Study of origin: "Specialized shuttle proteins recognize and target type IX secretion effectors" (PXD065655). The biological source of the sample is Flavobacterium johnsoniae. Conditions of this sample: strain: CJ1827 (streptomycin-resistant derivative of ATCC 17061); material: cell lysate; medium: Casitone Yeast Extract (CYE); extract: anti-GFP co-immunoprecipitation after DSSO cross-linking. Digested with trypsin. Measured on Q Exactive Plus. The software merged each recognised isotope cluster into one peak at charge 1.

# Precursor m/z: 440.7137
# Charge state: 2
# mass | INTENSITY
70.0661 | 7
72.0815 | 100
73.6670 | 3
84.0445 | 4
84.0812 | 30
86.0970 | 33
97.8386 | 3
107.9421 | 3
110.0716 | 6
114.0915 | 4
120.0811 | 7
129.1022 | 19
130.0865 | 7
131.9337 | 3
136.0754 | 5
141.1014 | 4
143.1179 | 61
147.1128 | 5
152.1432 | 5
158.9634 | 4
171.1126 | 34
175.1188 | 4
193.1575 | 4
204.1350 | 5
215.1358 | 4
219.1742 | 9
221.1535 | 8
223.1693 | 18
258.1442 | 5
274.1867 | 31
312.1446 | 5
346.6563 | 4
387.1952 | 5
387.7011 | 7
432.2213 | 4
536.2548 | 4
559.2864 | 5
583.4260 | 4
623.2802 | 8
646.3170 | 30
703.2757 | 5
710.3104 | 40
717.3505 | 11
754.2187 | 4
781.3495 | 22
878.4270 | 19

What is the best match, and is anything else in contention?
1. VASSM(+15.99)DVR 0.99

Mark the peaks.
immonium V 72.0815
a2 143.1179
b2 171.1126
y1 175.1188
b3 258.1442
y2 274.1867
y5++ 312.1446
y6-H2O++ 346.6563
y5-CH4SO 559.2864
y5 623.2802
y6-CH4SO 646.3170
y6 710.3104
y7-CH4SO 717.3505
y7 781.3495

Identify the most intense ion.
The peak at m/z 72.0815 comes from immonium V, that is, the immonium ion of valine.